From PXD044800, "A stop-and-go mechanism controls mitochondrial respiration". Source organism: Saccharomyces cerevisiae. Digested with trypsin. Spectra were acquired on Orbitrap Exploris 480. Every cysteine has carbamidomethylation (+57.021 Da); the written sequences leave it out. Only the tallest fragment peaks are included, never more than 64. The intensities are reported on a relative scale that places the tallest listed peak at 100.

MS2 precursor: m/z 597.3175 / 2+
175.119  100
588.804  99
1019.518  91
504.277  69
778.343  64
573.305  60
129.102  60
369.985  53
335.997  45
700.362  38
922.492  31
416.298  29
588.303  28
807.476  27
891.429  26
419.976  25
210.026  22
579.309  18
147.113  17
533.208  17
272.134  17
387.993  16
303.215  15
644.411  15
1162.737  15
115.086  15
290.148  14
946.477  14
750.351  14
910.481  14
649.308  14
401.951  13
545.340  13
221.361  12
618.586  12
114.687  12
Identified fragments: 175.119 -> y1+ | 272.134 -> b2+ | 303.215 -> y2+ | 416.298 -> y3+ | 533.208 -> b4-NH3+ | 545.340 -> y4+ | 588.303 -> precursor-H2O++ | 588.804 -> precursor-NH3++ | 644.411 -> y5+ | 778.343 -> b6+ | 807.476 -> y6+ | 891.429 -> b7+ | 922.492 -> y7+ | 1019.518 -> b8+
Possible sequences:
1. (fo)-SRDYVELKR (prob. 0.50)
2. S(fo)RDYVELKR (prob. 0.30)
Neutral mass: 1192.620 Da